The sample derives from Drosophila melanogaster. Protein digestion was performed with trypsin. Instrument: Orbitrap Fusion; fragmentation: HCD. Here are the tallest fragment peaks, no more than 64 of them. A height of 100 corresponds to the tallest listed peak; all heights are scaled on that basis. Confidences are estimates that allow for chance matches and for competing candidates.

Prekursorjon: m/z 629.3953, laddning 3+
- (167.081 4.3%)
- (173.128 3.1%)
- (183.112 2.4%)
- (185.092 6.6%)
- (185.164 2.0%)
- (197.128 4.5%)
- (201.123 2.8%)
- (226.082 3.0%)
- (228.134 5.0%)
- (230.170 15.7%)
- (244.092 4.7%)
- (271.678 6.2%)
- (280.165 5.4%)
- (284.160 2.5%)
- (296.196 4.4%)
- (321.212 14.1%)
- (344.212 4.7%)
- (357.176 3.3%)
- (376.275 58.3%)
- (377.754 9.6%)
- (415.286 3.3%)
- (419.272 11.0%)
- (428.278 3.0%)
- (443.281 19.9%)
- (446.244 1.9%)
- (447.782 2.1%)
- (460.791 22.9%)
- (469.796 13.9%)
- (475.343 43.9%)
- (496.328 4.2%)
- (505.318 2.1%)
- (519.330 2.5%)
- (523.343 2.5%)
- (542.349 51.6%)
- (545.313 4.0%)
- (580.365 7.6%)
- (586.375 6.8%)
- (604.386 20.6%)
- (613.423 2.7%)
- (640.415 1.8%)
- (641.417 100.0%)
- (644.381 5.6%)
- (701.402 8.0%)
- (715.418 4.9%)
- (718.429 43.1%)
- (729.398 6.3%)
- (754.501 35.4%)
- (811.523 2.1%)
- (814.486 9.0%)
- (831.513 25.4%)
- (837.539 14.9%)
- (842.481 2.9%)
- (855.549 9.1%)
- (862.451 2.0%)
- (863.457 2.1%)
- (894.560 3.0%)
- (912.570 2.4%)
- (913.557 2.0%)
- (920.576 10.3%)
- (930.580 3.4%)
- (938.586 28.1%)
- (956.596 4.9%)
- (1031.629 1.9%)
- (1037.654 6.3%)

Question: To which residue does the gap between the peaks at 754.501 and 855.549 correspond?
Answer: The match is threonine (T): gap 101.048, residue mass 101.048.

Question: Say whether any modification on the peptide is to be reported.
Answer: Yes, as follows: a TMT 6/10/11-plex tag on the N-terminus and a TMT 6/10/11-plex tag on K13.

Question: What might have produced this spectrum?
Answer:
1. [TMT6plex]-NVVVLTTVLNEVK[TMT6plex]: 0.99

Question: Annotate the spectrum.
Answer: TV-CO internal (173.128); TV-H2O internal (183.112); TV internal (201.123); NE-H2O internal (226.082); LN internal (228.134); whole tag (230.170); NE internal (244.092); b1+ (344.212); LNE internal (357.176); y1+ (376.275); a2+ (415.286); b2+ (443.281); y2+ (475.343); b3+ (542.349); y3-H2O+ (586.375); y3+ (604.386); a4+ (613.423); b4+ (641.417); y4-NH3+ (701.402); y4+ (718.429); b5+ (754.501); y5-NH3+ (814.486); y5+ (831.513); b6-H2O+ (837.539); b6+ (855.549); y6-H2O+ (912.570); y6-NH3+ (913.557); y6+ (930.580); b7-H2O+ (938.586); b7+ (956.596); y7+ (1031.629); b8-H2O+ (1037.654)
Probable second peptide in the scan: [TMT6plex]-TDVVAM[Oxidation]LDTLGFK[TMT6plex] [z=3] - b2+ (446.244); y2+ (523.343); b3+ (545.313); y3+ (580.365); b4+ (644.381); b5+ (715.418); b6+ (862.451)